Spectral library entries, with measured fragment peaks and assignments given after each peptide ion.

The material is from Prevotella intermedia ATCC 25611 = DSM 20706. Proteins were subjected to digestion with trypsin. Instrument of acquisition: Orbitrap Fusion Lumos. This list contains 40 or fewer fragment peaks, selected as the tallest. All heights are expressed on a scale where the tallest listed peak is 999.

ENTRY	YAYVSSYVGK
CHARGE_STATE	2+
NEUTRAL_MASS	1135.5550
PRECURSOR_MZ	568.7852
n	ProductMz	abundance	Ion
1	84.080	35	immonium K-NH3
2	86.096	77
3	110.071	42
4	120.080	40
5	129.102	130	y(1)-H2O
6	130.086	24	y(1)-NH3
7	136.075	999	immonium Y
8	147.113	75	y(1)
9	185.165	26
10	204.134	122	y(2)
11	207.113	502	a(2)
12	221.128	147
13	235.108	330	b(2)
14	235.144	166	internal-YV-CO
15	244.165	99
16	249.123	57
17	263.139	79	internal-YV
18	303.203	122	y(3)
19	320.125	54	internal-SSY-H2O
20	338.135	47	internal-SSY
21	345.214	41
22	350.170	26	internal-YVS
23	353.150	46
24	398.171	96	b(3)
25	419.194	31
26	433.244	24
27	437.203	69	internal-YVSS
28	466.266	50	y(4)
29	553.298	101	y(5)
30	582.259	39
31	640.331	449	y(6)
32	642.381	26
33	643.385	39
34	739.400	161	y(7)
35	757.428	34
36	885.458	31
37	886.476	26
38	892.539	36
39	902.464	269	y(8)
40	973.501	116	y(9)
$$$$
Certainty: 99%

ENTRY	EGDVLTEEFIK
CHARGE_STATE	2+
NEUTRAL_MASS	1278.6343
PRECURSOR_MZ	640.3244
n	ProductMz	abundance	Ion
1	102.055	76	a(1)
2	110.071	127
3	120.080	117	immonium F
4	129.102	169	y(1)-H2O
5	130.086	82	y(1)-NH3
6	136.075	81
7	147.113	219	y(1)
8	157.097	213
9	169.061	109	b(2)-H2O
10	185.092	452
11	187.108	152
12	199.180	89
13	212.103	79
14	217.133	134
15	234.145	113
16	260.197	169	y(2)
17	280.166	84
18	284.088	411	b(3)-H2O
19	298.176	151
20	302.098	354	b(3)
21	355.161	722
22	360.140	187	internal-TEE
23	373.172	119
24	376.150	84
25	383.156	263	b(4)-H2O
26	407.265	224	y(3)
27	491.238	223
28	507.209	193	internal-TEEF
29	536.308	187	y(4)
30	609.288	281
31	620.293	112
32	665.350	231	y(5)
33	737.346	247
34	766.398	999	y(6)
35	861.472	85	y(7)-H2O
36	879.481	860	y(7)
37	884.414	191
38	978.549	128	y(8)
39	981.466	593
40	1094.559	78
$$$$
Certainty: 99%

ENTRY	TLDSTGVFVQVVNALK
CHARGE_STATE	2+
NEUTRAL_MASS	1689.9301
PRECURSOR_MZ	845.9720
n	ProductMz	abundance	Ion
1	120.080	48	immonium F
2	147.113	65	y(1)
3	178.241	78
4	187.144	999	a(2)
5	203.066	75	internal-DS
6	215.139	331	b(2)
7	228.134	63	internal-VQ
8	229.118	57	internal-LD
9	275.175	102
10	285.156	59	internal-VNA
11	286.103	62
12	327.203	58	internal-VQV
13	330.166	302	b(3)
14	331.234	71	y(3)
15	343.125	63
16	375.202	114	internal-FVQ
17	384.222	49	internal-VVNA
18	399.187	55	b(4)-H2O
19	428.250	57	y(4)-NH3
20	445.277	238	y(4)
21	460.204	57
22	474.272	87	internal-VFVQ
23	500.236	48	b(5)-H2O
24	539.246	72
25	544.345	185	y(5)
26	557.256	75	b(6)-H2O
27	575.268	55	b(6)
28	630.361	58
29	643.413	154	y(6)
30	754.446	86	y(7)-NH3
31	758.418	72
32	771.471	233	y(7)
33	783.443	67
34	870.539	241	y(8)
35	1017.606	579	y(9)
36	1116.673	111	y(10)
37	1173.696	302	y(11)
38	1274.742	123	y(12)
39	1361.774	104	y(13)
40	1476.800	162	y(14)
$$$$
Certainty: 99%

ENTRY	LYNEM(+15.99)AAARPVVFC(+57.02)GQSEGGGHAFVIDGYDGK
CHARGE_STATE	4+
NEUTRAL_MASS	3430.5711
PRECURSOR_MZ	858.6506
n	ProductMz	abundance	Ion
1	110.071	200	immonium H
2	120.080	212	immonium F
3	129.102	359	y(1)-H2O
4	130.086	83	y(1)-NH3
5	136.075	999	immonium Y
6	147.113	179	y(1)
7	186.124	78	y(2)-H2O
8	204.134	455	y(2)
9	216.098	78	internal-QS
10	244.093	117	internal-NE
11	249.160	809	a(2)
12	277.155	257	b(2)
13	278.114	127	internal-YN
14	319.161	222	y(3)
15	391.128	75	internal-NEM(+15.99)
16	391.198	92	b(3)
17	482.225	85	y(4)
18	539.247	413	y(5)
19	654.274	321	y(6)
20	696.830	109	y(14)^2+
21	767.358	290	y(7)
22	804.869	143	y(16)^2+
23	866.425	145	y(8)
24	892.461	84
25	897.410	120	y(18)^2+
26	899.097	116
27	915.423	77
28	922.443	109	y(27)^3+
29	922.776	207	y(27)^3+ 13C
30	950.456	116
31	993.140	66
32	1013.494	285	y(9)
33	1014.803	87
34	1015.482	66
35	1031.484	73
36	1051.467	101
37	1052.474	113	y(30)^3+
38	1084.532	272	y(10)
39	1392.652	137	y(14)
40	1608.727	74	y(16)
$$$$
Certainty: 99%